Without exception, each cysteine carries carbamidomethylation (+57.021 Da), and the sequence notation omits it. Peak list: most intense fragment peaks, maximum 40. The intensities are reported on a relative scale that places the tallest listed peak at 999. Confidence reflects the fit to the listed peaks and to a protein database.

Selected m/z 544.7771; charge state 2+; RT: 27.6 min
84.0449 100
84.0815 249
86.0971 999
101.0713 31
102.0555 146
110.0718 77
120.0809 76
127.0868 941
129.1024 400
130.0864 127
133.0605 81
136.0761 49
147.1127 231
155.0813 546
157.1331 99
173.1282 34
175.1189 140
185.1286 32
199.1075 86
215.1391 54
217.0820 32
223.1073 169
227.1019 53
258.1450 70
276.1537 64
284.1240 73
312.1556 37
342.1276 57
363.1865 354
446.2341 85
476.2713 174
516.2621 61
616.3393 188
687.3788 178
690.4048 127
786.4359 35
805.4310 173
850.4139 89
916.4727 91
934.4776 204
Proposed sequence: GPEDTLLSEK
Confidence in the match: 99%
Chemical formula: C46H77N11O19; Calculated monoisotopic mass: 1087.5397 Da; Error: -0.1 ppm; Bonds covered: 8 of 9; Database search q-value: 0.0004; From protein: Uncharacterized protein (LMXM_36_5100, E9ATU4); Location: 319-328; Organism: Leishmania mexicana; Observed mass: 1087.540 Da; Stretches of unproven order: T5-L6
Assigned peaks: Imm-L/I at 86.0971 | a2 at 127.0868 | b2 at 155.0813 | y1-H2O at 129.1024 | y3 at 363.1865 | Imm-K-NH3 at 84.0815 | y1 at 147.1127 | y8 at 934.4776 | y4 at 476.2713 | y7 at 805.4310 | Imm-E at 102.0555 | y1-NH3 at 130.0864 | y6 at 690.4048 | Imm-E-H2O at 84.0449 | y8-H2O at 916.4727 | internal PE-CO at 199.1075 | b3 at 284.1240 | y2-H2O at 258.1450 | y2 at 276.1537 | y9++ at 516.2621 | internal PED at 342.1276 | internal TL at 215.1391 | internal PE at 227.1019 | internal DT at 217.0820

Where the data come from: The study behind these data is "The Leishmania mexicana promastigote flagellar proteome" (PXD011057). The sample under study is from Leishmania mexicana MHOM/GT/2001/U1103. The study defines the protein composition of the Leishmania mexicana promastigote flagellum. Promastigotes were deflagellated by calcium shock and mechanical shearing; isolated flagella and deflagellated cell bodies were each split into detergent-soluble and detergent-insoluble fractions, and the four fractions were compared by label-free spectral index quantitation (SINQ) to find proteins enriched in each. Recorded for this sample: run type: fraction series; time: promastigote stage; material: deflagellated cell bodies; extract: detergent-soluble (1% octylglucoside supernatant); fraction: gel slice 3. Proteolytic enzyme: trypsin. Acquisition instrument: Q Exactive.